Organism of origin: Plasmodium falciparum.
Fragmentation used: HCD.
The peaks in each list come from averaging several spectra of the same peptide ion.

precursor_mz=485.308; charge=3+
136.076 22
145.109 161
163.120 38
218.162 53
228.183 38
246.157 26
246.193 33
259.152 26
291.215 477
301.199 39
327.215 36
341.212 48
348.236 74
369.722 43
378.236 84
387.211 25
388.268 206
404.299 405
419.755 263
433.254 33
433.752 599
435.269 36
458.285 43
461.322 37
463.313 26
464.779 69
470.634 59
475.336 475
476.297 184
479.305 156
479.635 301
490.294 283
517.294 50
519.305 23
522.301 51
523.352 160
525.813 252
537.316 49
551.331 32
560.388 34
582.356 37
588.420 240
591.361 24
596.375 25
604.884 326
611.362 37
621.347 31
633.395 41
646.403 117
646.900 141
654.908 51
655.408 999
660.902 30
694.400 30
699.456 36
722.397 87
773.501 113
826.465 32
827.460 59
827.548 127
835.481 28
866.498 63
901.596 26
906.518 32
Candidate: [iTRAQ4plex]-TYK[iTRAQ4plex]GQLALK[iTRAQ4plex] [0.99]
Monoisotopic mass: 1452.9030 Da
Share of listed intensity explained: 57%
Order not shown by the fragments: none
Peaks accounted for: 433.752 is b5²⁺, 291.215 is y1, 475.336 is y3, 404.299 is y2, 604.884 is y8²⁺, 479.635 is prec-NH3³⁺, 490.294 is b6²⁺, 525.813 is b7²⁺, 588.420 is y4, 145.109 is tag ion, 523.352 is y7²⁺, 479.305 is prec-H2O³⁺, 773.501 is y6, 866.498 is b5, 218.162 is a1, 517.294 is b7-NH3²⁺, 341.212 is b3²⁺, 458.285 is K[iTRAQ4plex]GQ internal, 369.722 is b4²⁺, 582.356 is b8²⁺, 699.456 is y5-NH3, 621.347 is YK[iTRAQ4plex]GQ internal, 246.157 is b1, 596.375 is y8-NH3²⁺, 136.076 is Imm-Y